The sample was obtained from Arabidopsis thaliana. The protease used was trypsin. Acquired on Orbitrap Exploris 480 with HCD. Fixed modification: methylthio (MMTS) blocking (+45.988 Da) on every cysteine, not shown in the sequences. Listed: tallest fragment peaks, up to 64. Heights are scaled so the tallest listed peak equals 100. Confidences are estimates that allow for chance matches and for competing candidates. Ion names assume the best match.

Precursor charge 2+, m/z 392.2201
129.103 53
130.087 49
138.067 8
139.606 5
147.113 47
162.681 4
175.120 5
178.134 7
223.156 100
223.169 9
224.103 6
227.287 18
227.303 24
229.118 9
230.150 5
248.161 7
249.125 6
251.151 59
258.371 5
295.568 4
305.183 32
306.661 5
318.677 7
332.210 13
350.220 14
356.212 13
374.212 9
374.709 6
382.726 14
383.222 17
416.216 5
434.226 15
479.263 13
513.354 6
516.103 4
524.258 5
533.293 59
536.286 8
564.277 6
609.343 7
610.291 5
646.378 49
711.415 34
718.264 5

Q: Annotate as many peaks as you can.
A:
147.113 y1
248.161 y2
305.183 y3
434.226 y4
533.293 y5
646.378 y6
251.151 b2
350.220 b3
479.263 b4
536.286 b5
129.103 y1-H2O
130.087 y1-NH3
230.150 y2-H2O
416.216 y4-H2O
332.210 b3-H2O
223.156 a2
229.118 internal VE

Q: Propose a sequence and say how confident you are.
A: HIVEGTK (prob. 0.99)